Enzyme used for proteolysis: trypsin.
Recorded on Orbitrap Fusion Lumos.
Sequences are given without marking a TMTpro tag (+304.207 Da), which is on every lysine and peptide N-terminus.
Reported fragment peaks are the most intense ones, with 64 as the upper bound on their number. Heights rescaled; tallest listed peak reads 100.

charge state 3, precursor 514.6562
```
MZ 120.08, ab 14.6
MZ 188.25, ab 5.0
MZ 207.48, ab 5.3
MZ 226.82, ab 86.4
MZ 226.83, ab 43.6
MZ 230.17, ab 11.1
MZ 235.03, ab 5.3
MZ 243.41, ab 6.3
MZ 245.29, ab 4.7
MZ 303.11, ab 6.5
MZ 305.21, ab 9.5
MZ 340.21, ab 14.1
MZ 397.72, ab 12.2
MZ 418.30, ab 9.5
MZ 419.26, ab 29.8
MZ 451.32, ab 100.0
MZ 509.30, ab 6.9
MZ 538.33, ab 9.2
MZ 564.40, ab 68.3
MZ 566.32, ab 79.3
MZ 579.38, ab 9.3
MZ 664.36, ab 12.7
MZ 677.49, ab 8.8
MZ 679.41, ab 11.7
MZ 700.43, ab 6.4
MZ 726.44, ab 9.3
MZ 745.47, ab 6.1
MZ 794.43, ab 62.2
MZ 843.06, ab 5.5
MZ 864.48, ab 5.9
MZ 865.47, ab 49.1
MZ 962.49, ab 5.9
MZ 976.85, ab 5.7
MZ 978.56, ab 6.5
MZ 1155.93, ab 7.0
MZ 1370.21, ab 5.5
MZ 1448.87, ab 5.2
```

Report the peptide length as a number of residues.
The peptide is 8 residues long.

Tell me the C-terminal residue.
The residue is lysine (K).

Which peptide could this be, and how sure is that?
NFIDAIIK
Assignment confidence: 0.99
Also possible: n/a

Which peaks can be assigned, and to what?
451.32 (y1); 566.32 (b2); 564.40 (y2); 794.43 (b4); 865.47 (b5); 419.26 (b1); 120.08 (immonium F); 679.41 (b3); 305.21 (whole tag); 538.33 (a2); 677.49 (y3); 978.56 (b6)

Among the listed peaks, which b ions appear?
b1, b2, b3, b4, b5 and b6.

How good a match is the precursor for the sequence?
Expected m/z 514.6564; deviation -0.4 ppm.

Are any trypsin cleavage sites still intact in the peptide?
There are none.